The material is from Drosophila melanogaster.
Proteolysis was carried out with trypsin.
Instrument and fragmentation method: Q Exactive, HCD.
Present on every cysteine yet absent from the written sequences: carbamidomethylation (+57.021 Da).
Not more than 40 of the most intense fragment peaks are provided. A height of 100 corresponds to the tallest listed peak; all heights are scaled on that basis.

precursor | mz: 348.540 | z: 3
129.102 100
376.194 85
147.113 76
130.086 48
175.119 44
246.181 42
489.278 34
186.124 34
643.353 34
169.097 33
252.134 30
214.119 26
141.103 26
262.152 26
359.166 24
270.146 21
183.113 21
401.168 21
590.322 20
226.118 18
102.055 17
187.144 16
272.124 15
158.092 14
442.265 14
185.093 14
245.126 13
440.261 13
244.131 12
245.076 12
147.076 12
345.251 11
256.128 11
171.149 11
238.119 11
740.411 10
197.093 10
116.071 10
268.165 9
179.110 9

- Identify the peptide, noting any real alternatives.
  LKDEVNVVK
How sure: 0.99

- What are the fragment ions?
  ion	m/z
y1+	147.113
y2+	246.181
y3+	345.251
b3++	179.110
y1-H2O+	129.102
y1-NH3+	130.086
y4-NH3+	442.265
E immonium	102.055

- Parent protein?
  Eukaryotic translation initiation factor 3 subunit C (eIF3c, A1ZAX1), residues 450 to 458.

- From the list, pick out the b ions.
  b3.